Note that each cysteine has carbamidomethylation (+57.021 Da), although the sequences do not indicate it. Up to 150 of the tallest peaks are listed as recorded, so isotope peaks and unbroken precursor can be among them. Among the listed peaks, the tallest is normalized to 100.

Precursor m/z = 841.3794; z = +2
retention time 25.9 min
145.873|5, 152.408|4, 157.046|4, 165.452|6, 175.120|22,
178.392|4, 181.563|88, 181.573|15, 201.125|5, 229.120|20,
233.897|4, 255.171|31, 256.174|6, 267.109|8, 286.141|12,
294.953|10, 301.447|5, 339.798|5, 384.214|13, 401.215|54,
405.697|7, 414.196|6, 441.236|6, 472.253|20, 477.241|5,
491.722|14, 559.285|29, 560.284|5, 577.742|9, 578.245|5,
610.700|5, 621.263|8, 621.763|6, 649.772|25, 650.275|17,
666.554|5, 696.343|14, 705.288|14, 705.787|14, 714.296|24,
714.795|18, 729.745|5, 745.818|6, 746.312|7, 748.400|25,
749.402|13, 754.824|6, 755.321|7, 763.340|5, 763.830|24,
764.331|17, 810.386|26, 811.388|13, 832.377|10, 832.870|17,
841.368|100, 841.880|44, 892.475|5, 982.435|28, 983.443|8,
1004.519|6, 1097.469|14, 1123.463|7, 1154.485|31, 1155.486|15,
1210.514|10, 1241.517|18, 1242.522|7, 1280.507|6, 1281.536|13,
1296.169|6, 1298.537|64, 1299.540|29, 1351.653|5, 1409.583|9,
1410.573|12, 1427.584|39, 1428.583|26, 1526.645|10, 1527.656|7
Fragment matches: y1 +R 175.12 | y3 +PE 401.22 | y4 +A 472.25 | y5 +S 559.29 | y6 +H 696.34 | y7 +N 810.39 | y9 +GD 982.44 | y9^2 491.72 | y10 +D 1097.47 | y11 +G 1154.49 | y11^2 577.74 | y12 +S 1241.52 | y12^2 621.26 | y13 +G 1298.54 | y13^2 649.77 | y14 +E 1427.58 | y14^2 714.30 | y15 +V 1526.65 | y15^2 763.83 | b2 +[Acetyl]-IV 255.17 | b3 +E 384.21 | b4 +G 441.24 | b11 1123.46 | b13 +SA 1281.54 | y14-H2O 1409.58 | y14-H2O^2 705.29 | y14-NH3^2 705.79 | y15-H2O^2 754.82 | y15-NH3^2 755.32 | p-H2O^2 832.38 | p-NH3^2 832.87 | VE-CO internal 201.13 | VE internal 229.12 | VEG internal 286.14 | b2 M+1 256.17 | y5 M+1 560.28 | y11^2 M+1 578.25 | y12^2 M+1 621.76 | y13^2 M+1 650.28 | y14^2 M+1 714.80 | y15^2 M+1 764.33 | y7 M+1 811.39 | y9 M+1 983.44 | y11 M+1 1155.49 | y12 M+1 1242.52 | y13 M+1 1299.54 | y14 M+1 1428.58 | y15 M+1 1527.66
Top hit: [Acetyl]-IVEGSGDGDNHSAPER
Match probability: 0.75
Measured neutral mass: 1680.744 Da

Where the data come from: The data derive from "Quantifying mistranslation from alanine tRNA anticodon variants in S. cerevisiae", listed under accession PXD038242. The sample was sourced from Saccharomyces cerevisiae. Recorded for this sample: material: cells; medium: medium lacking leucine and uracil. Digestion was done with trypsin. Spectra were acquired by HCD fragmentation; the instrument was Orbitrap Eclipse.